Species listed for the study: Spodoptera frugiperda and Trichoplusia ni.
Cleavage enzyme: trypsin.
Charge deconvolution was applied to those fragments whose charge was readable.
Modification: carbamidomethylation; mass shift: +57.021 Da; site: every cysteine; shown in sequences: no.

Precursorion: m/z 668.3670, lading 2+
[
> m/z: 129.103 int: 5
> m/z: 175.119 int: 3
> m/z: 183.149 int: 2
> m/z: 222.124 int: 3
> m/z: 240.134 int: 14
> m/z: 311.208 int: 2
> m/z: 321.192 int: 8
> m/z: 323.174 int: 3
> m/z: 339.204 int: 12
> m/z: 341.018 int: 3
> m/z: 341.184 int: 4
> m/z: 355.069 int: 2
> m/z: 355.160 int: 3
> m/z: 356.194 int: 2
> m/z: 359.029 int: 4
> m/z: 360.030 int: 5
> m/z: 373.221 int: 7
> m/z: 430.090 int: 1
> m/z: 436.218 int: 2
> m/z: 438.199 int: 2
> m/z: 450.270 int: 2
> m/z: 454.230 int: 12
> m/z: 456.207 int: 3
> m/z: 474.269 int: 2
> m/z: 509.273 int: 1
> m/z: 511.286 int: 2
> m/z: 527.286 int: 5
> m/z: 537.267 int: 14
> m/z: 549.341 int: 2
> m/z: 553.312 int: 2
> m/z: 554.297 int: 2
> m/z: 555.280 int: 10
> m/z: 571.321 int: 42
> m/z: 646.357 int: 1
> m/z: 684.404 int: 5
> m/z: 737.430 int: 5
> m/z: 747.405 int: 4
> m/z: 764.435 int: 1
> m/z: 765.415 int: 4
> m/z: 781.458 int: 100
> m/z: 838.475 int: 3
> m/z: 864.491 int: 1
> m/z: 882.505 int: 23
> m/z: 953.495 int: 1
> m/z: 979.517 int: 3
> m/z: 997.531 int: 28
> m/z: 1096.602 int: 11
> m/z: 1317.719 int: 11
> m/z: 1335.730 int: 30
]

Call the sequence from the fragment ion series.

From precursor m/z 668.3670 and charge 2+, the neutral mass comes to 1334.719 Da.

Reading from the C-terminal end, the y series starts at water plus a proton (19.018):
y1 175.119: +156.101 = R
y3 373.221: +198.102 = a gap that could be P + T
y4 474.269: +101.048 = T
y5 571.321: +97.052 = P
y6 684.404: +113.083 = L/I
y7 781.458: +97.054 = P
y8 882.505: +101.047 = T
y9 997.531: +115.026 = D
y10 1096.602: +99.071 = V
From the end of the y ladder to the whole peptide (MH+): 239.12 = an unresolved gap

From a start of one proton (1.007), the b ions read from the N-terminal end:
b? 240.134: +239.127 = an unresolved gap
b? 339.204: +99.070 = V
b? 454.230: +115.026 = D
b? 555.280: +101.050 = T
b? 765.415: +210.135 = a gap that could be L/I + P

That gives <239.127>VDTPLPT<198.102>R; these steps do not settle the rest. L stands for leucine or isoleucine, which have the same mass.

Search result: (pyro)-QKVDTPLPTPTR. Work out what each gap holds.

239.127 = (pyro)-QK (calculated 239.127)
198.102 = PT (calculated 198.100)
Its calculated mass is 1334.719 Da, and the precursor gives 1334.719.

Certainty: 99%
Peak identities: y1 (175.119) | b2-H2O (222.124) | b2 (240.134) | a3 (311.208) | b3-H2O (321.192) | b3 (339.204) | y3-NH3 (356.194) | y3 (373.221) | b4-H2O (436.218) | b4 (454.230) | y4 (474.269) | a5 (527.286) | b5-H2O (537.267) | y5-H2O (553.312) | y5-NH3 (554.297) | b5 (555.280) | y5 (571.321) | y6 (684.404) | b7-H2O (747.405) | y7-NH3 (764.435) | b7 (765.415) | y7 (781.458) | y8-H2O (864.491) | y8 (882.505) | y9-H2O (979.517) | y9 (997.531) | y10 (1096.602) | p (1335.730)